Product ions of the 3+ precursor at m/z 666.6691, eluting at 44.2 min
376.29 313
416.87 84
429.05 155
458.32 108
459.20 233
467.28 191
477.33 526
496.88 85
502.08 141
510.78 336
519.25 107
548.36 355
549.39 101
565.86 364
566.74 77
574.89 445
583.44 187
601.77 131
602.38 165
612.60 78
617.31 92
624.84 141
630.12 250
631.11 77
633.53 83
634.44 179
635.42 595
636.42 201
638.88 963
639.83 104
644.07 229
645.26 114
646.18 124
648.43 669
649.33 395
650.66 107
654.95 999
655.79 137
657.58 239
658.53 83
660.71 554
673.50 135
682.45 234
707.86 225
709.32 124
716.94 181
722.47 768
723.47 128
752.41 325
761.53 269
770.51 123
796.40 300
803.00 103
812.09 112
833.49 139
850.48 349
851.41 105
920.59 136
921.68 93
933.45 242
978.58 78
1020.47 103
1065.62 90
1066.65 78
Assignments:
376.29: y(1)
477.33: y(2)
548.36: y(3)
635.42: y(4)
722.47: y(5)
850.48: y(6)
978.58: y(7)
1065.62: y(8)
601.77: y(9)²⁺
770.51: y(12)²⁺
459.20: b(2)
709.32: b(4)
796.40: b(5)
933.45: b(6)
467.28: b(6)²⁺
1020.47: b(7)
510.78: b(7)²⁺
574.89: b(8)²⁺
638.88: b(9)²⁺
682.45: b(10)²⁺
812.09: b(13)²⁺
833.49: y(6)-NH3
565.86: b(8)-H2O²⁺
673.50: b(10)-H2O²⁺
716.94: b(11)-H2O²⁺
752.41: b(12)-H2O²⁺
803.00: b(13)-H2O²⁺
761.53: b(12)²⁺ or y(12)-H2O²⁺
660.71: precursor-H2O³⁺
549.39: y(3) M+1
636.42: y(4) M+1
723.47: y(5) M+1
851.41: y(6) M+1
ID: [+229.1629]-NDSYSHSQQSSATK[+229.1629] (0.99)
Calculated mass: 1996.9856 Da; Backbone bonds with an ion: 11 of 13; Protein: Protein AF-10 (MLLT10, P55197); Organism: Homo sapiens; Precursor neutral mass: 1996.985 Da; Order not shown by the fragments: N1-D2, S3-Y4

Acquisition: Source organism: Homo sapiens. Enzyme: trypsin. Fragment spectra were generated by CID and measured on Orbitrap Fusion. Fragments were measured at unit resolution, so match them within 0.5 m/z.